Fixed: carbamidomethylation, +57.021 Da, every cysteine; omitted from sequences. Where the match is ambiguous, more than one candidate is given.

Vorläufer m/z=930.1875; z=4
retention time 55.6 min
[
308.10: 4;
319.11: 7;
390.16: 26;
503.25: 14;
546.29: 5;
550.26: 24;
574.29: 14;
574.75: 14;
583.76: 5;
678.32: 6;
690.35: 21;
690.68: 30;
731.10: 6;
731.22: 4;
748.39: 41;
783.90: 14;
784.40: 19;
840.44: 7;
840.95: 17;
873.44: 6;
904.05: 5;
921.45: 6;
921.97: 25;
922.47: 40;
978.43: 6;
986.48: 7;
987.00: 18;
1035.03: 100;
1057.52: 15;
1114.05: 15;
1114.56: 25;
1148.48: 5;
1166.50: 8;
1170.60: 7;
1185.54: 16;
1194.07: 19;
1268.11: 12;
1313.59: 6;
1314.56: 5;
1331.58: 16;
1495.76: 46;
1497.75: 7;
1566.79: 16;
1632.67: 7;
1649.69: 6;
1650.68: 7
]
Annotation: 1035.03 -> y16++ | 1495.76 -> y11 | 748.39 -> y11++ | 922.47 -> y14++ iso1 | 690.68 -> y16+++ iso1 | 390.16 -> internal PEY | 921.97 -> y14++ | 550.26 -> y4 | 690.35 -> y16+++ | 784.40 -> y12++ iso1 | 1194.07 -> y19++ | 1331.58 -> b12 | 1566.79 -> y12 | 1114.05 -> y18++ | 1057.52 -> y7 | 783.90 -> y12++ | 503.25 -> internal PEYL | 574.29 -> internal PEYLA | 1166.50 -> b11-H2O | 840.44 -> y13++ | 319.11 -> internal CGT | 1632.67 -> b15-NH3 | 1170.60 -> y8 | 978.43 -> b9-H2O | 1313.59 -> b12-H2O | 678.32 -> y5 | 1649.69 -> b15 | 1314.56 -> b12-NH3 | 583.76 -> b11-H2O++ | 308.10 -> internal FC
Peptide candidates:
1. ENIEHNGTTSTFCGTPEYLAPEVLHK[GG]QPYDR, probability 0.90
Elemental formula: C161H241N45O55S | Precursor error: +1.2 ppm | Bond coverage: 11 of 30 | Taxon: Mus musculus | Precursor neutral mass: 3716.721 Da

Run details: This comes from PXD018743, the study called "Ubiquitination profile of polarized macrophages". Organism: Mus musculus. Proteolytic enzyme: trypsin. For these measurements the instrument was Q Exactive and fragmentation was done by HCD.